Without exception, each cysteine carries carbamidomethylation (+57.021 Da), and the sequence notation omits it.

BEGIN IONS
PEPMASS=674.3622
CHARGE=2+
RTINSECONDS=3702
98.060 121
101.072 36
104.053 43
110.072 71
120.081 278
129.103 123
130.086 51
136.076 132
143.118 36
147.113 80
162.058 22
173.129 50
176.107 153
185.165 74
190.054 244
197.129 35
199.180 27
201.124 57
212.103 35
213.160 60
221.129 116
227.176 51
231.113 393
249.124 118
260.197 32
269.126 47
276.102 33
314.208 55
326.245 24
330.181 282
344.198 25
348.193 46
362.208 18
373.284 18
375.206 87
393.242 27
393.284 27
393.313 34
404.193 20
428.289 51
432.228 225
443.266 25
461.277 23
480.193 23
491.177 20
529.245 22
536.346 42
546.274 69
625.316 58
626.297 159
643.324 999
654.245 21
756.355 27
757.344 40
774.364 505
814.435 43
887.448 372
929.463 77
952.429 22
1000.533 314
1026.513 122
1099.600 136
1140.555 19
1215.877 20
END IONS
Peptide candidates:
1. FTVLLMPNGPMK (very high)
Modifications: none
Elemental formula: C62H102N14O15S2
Theoretical neutral mass: 1346.7091 Da
Precursor error: +0.6 ppm
Cleavages seen: 9 of 11
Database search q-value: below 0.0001
From protein: Proliferation-associated protein 2G4, 38kDa (M24 family) (A0A3Q0KPU0)
Neutral mass: 1346.710 Da
Fragment assignments: {"104.053": "M immonium", "120.081": "F immonium", "129.103": "y(1)-H2O", "130.086": "y(1)-NH3", "147.113": "y(1)", "173.129": "TV-CO internal", "185.165": "VL-CO internal", "199.180": "LL-CO internal", "201.124": "TV internal", "212.103": "PN internal", "213.160": "VL internal", "221.129": "a(2)", "227.176": "LL internal", "231.113": "b(2)-H2O", "249.124": "b(2)", "269.126": "PNG internal", "314.208": "TVL internal", "326.245": "VLL internal", "330.181": "b(3)-H2O", "348.193": "b(3)", "375.206": "y(3)", "432.228": "y(4)", "443.266": "b(4)-H2O", "461.277": "b(4)", "529.245": "y(5)-NH3", "546.274": "y(5)", "626.297": "y(6)-NH3", "643.324": "y(6)", "757.344": "y(7)-NH3", "774.364": "y(7)", "887.448": "y(8)", "1000.533": "y(9)", "1099.600": "y(10)"}

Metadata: Species of origin: Schistosoma mansoni. The sample: material: esophageal fragment; time: adult, 45 days after mouse infection. The peptides come from proteins digested with trypsin.